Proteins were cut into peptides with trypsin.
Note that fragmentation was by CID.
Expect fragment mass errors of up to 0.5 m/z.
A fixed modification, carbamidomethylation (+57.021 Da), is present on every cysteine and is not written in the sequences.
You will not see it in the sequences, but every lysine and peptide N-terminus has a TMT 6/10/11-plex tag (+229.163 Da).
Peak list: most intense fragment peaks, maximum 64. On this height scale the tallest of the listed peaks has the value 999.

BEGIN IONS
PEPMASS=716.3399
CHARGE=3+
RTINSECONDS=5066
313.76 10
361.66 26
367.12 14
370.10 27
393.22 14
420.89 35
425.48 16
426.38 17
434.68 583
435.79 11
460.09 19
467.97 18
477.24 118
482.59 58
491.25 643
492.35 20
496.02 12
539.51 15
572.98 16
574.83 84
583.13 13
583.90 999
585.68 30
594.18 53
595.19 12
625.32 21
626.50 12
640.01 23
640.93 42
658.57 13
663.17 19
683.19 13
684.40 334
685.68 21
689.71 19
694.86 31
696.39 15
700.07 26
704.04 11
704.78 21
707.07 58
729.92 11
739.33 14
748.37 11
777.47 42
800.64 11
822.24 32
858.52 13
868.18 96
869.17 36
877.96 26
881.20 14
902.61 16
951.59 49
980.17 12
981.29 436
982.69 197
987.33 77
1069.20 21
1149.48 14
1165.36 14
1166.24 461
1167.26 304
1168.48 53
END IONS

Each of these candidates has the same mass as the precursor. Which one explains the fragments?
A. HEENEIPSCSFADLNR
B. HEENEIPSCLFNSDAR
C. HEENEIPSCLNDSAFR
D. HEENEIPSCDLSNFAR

Choice D, HEENEIPSCDLSNFAR.

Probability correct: 99%
Peaks accounted for:
* 594.18 = y(5)+
* 707.07 = y(6)+
* 822.24 = y(7)+
* 1069.20 = y(9)+
* 1166.24 = y(10)+
* 583.90 = y(10)++
* 640.01 = y(11)++
* 704.78 = y(12)++
* 625.32 = b(3)+
* 370.10 = b(4)++
* 868.18 = b(5)+
* 434.68 = b(5)++
* 981.29 = b(6)+
* 491.25 = b(6)++
* 777.47 = b(11)++
* 877.96 = b(13)++
* 951.59 = b(14)++
* 574.83 = y(10)-H2O++ or b(8)-NH3++
* 595.19 = y(5)+ M+1
* 869.17 = b(5)+ M+1
* 1167.26 = y(10)+ M+1